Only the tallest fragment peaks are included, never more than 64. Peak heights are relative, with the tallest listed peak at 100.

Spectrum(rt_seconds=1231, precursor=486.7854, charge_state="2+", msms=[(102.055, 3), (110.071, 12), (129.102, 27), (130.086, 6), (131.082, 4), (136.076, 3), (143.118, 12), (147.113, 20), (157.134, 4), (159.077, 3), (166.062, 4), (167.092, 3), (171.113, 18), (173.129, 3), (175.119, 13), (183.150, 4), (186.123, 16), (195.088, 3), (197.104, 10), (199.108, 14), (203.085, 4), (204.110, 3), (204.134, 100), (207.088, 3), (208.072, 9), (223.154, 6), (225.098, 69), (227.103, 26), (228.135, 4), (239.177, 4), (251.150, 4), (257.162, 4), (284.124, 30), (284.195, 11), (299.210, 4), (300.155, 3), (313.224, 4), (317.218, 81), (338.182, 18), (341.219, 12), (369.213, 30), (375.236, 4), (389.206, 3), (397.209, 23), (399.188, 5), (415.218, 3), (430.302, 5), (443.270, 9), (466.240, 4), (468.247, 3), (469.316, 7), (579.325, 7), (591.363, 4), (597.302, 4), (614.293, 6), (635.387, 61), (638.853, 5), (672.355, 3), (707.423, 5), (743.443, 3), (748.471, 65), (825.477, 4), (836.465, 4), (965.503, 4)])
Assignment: SHIFLTVR (confidence 99%)
Formula: C45H73N13O11 | Precursor error: +1.0 ppm | Share of listed intensity explained: 31% | Backbone bonds with an ion: 5 of 7 | Neutral mass: 971.556 Da | Residues whose order the peaks leave open: F4-L5, T6-V7
Labelled peaks:
110.071 imm H
175.119 y1
197.104 a2
207.088 b2-H2O
225.098 b2
257.162 y2-NH3
338.182 b3
375.236 y3
443.270 y7^2
635.387 y5
748.471 y6
Probable second peptide in the scan: ASGTTHLPLTEEKIQYR/4 at m/z 486.76, with b2 159.077, y3 466.240, y4 579.325, y5 707.423, y6 836.465, y7 965.503

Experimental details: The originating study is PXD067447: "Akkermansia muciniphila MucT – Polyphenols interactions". Taxon: Akkermansia muciniphila ATCC BAA-835. Conditions of this sample: strain: MucT (ATCC BAA-835); material: cells; medium: basal medium; treatment: vehicle control; time: 21 h. Digestion protease: trypsin. Instrument: Orbitrap Exploris 480; fragmentation: HCD.